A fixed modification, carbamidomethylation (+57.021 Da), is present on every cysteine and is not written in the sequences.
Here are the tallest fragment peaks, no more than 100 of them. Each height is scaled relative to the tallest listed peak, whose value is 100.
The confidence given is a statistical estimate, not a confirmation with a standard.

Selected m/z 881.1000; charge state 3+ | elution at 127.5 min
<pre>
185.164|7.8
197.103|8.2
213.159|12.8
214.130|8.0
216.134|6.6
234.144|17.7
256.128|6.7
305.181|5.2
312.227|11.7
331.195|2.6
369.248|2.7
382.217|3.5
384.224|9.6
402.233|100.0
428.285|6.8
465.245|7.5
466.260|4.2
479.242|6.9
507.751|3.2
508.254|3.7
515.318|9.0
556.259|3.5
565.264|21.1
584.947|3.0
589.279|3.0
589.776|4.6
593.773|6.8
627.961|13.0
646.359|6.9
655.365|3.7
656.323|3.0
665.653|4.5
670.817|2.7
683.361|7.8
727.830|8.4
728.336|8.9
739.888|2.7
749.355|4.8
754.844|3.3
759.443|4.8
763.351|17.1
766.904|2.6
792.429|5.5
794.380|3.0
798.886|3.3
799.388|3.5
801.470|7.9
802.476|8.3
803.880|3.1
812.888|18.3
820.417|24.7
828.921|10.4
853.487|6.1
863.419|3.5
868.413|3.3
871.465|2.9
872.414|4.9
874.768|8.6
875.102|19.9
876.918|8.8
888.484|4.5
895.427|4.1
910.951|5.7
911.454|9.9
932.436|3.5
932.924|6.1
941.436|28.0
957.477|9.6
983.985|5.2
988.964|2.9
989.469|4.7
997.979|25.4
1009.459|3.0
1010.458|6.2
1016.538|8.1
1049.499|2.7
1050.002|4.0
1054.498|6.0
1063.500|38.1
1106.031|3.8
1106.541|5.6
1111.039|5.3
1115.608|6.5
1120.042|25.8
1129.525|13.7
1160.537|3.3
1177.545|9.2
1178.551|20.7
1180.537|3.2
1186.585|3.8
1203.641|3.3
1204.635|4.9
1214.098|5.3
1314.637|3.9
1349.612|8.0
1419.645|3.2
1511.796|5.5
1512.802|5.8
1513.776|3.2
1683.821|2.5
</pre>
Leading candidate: GRPAPGFHHGDGPGNAVQEIMIPASK at M+1 (good)
Modified residues: none | Molecular formula: C115H178N36O34S | Calculated mass: 2639.3027 Da | Share of listed intensity explained: 71% | Protein: Far upstream element-binding protein 1 (FUBP1, Q96AE4) | Species: Homo sapiens | Neutral mass: 2640.278 Da (M+1 peak) | Order not shown by the fragments: G1-R2, P3-A4, P5-F7, P13-G14, S25-K26
Marked peaks: {"y4": 402.233, "b21 2+": 1063.500, "b19 2+": 941.436, "b22 2+": 1120.042, "b20 2+": 997.979, "b8": 820.417, "b11 2+": 565.264, "precursor-NH3 3+": 875.102, "b17 2+": 812.888, "y2": 234.144, "b16 2+": 763.351, "b11": 1129.525, "y18 2+ isotope": 911.454, "b9": 957.477, "y4-H2O": 384.224, "y5": 515.318, "b15 2+ isotope": 728.336, "b18 2+": 876.918, "precursor-H2O 3+": 874.768, "b15 2+": 727.830, "b2-NH3": 197.103, "y9": 1016.538, "b2": 214.130, "b7": 683.361, "b9 2+": 479.242, "y6": 646.359, "b12 2+": 593.773, "int(PAS)": 256.128, "y2-H2O": 216.134, "y10": 1115.608, "b19-NH3 2+": 932.924, "b21-H2O 2+": 1054.498, "y15 isotope": 1512.802, "y18 2+": 910.951, "y15": 1511.796, "a8": 792.429, "b22-H2O 2+": 1111.039, "y24 2+": 1214.098, "y3": 305.181, "y7": 759.443, "b20-NH3 2+": 989.469, "y8": 888.484, "b10 2+ isotope": 508.254, "a7": 655.365, "b11-H2O 2+": 556.259, "b19-H2O 2+": 932.436, "b4": 382.217, "b16-NH3 2+": 754.844, "b18-NH3 2+": 868.413, "b10 2+": 507.751, "b17-H2O 2+": 803.880, "b20-H2O 2+": 988.964, "y8-NH3": 871.465, "b14 2+": 670.817, "y17": 1683.821}

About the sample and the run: Origin (species): Homo sapiens. Experimental condition: material: glioblastoma cell line cells. The experiment used HCD for fragmentation.